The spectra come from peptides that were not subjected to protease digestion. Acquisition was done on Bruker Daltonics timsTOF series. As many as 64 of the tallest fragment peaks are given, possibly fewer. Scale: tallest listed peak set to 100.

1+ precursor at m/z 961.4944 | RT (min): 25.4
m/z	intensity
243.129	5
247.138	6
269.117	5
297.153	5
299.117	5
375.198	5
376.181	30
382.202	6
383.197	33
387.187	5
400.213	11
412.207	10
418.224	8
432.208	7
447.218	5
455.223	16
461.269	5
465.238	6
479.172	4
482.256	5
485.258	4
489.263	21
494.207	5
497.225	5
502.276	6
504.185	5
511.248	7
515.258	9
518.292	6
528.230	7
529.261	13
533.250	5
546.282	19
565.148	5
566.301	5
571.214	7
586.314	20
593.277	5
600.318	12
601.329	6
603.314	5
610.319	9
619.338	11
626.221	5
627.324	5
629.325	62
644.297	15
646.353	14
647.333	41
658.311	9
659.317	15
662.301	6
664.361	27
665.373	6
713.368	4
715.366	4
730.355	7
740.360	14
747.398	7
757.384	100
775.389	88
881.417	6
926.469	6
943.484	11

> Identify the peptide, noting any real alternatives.
FVELGTQPA (99%)

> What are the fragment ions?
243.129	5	EL internal
247.138	6	b2
269.117	5	unassigned
297.153	5	y3-H2O
299.117	5	unassigned
375.198	5	unassigned
376.181	30	b3
382.202	6	unassigned
383.197	33	unassigned
387.187	5	unassigned
400.213	11	LGTQ internal
412.207	10	unassigned
418.224	8	unassigned
432.208	7	unassigned
447.218	5	unassigned
455.223	16	y5-H2O
461.269	5	a4
465.238	6	unassigned
479.172	4	unassigned
482.256	5	unassigned
485.258	4	unassigned
489.263	21	b4
494.207	5	unassigned
497.225	5	unassigned
502.276	6	unassigned
504.185	5	unassigned
511.248	7	unassigned
515.258	9	unassigned
518.292	6	a5
528.230	7	unassigned
529.261	13	unassigned
533.250	5	unassigned
546.282	19	b5
565.148	5	unassigned
566.301	5	unassigned
571.214	7	unassigned
586.314	20	y6
593.277	5	unassigned
600.318	12	unassigned
601.329	6	unassigned
603.314	5	unassigned
610.319	9	unassigned
619.338	11	a6
626.221	5	unassigned
627.324	5	unassigned
629.325	62	b6-H2O
644.297	15	unassigned
646.353	14	unassigned
647.333	41	b6
658.311	9	unassigned
659.317	15	unassigned
662.301	6	unassigned
664.361	27	unassigned
665.373	6	unassigned
713.368	4	unassigned
715.366	4	y7
730.355	7	unassigned
740.360	14	unassigned
747.398	7	a7
757.384	100	b7-H2O
775.389	88	b7
881.417	6	unassigned
926.469	6	unassigned
943.484	11	parent-H2O

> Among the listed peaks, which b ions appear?
b2, b3, b4, b5, b6 and b7.

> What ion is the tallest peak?
The ion b7-H2O gives the peak at m/z 757.384; it corresponds to the first 7 residues (FVELGTQ), charge 1+ after loss of water.